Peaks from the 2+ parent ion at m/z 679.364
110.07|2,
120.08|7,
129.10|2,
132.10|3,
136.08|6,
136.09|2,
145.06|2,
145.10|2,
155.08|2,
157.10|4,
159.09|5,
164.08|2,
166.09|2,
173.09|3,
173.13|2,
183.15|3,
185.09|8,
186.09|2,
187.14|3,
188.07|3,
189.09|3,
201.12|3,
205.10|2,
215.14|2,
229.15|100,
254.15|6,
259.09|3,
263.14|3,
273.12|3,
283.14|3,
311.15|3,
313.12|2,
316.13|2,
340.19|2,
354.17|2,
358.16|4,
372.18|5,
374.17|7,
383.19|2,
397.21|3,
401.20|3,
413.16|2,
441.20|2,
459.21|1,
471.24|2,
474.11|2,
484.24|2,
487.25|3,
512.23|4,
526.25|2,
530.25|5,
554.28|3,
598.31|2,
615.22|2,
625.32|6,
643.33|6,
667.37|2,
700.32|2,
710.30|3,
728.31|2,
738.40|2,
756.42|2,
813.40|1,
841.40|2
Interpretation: ATVEELLTSGQPL (0.99)
Mods: none
Explained intensity: 70%
Protein match: Glycerol-3-phosphate acyltransferase 2, mitochondrial (Gpat2, Q14DK4)
Organism: Mus musculus
Measured neutral mass: 1356.713 Da
Residues the ladder does not order: A1-T2, V3-E4, T8-Q11
Peak labels:
132.10  y1+
145.06  SG internal
145.10  a2+
155.08  b2-H2O+
173.09  b2+
173.13  TV-CO internal
186.09  GQ internal
187.14  LT-CO internal
189.09  TS internal
201.12  TV internal
215.14  LT internal
229.15  y2+
254.15  b3-H2O+
259.09  EE internal
273.12  SGQ internal
283.14  GQP internal
340.19  y3-NH3+
354.17  EEL-H2O internal
358.16  VEE internal
372.18  EEL internal
374.17  TSGQ internal
383.19  b4-H2O+
397.21  y4-NH3+
401.20  b4+
459.21  TVEE internal
471.24  VEEL internal
484.24  y5-NH3+
512.23  b5-H2O+
530.25  b5+
625.32  b6-H2O+
643.33  b6+
738.40  b7-H2O+
756.42  b7+

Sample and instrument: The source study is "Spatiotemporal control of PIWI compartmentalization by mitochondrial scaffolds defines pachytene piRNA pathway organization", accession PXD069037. Sample: Mus musculus. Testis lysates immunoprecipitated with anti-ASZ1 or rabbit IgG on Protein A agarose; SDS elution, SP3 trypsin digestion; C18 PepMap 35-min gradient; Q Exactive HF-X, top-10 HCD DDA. Sample details: material: testis; genotype: wild type; time: adult; extract: immunoprecipitate. Protease for the digest: trypsin. Fragments with a clear isotope pattern were recalculated as singly charged ions.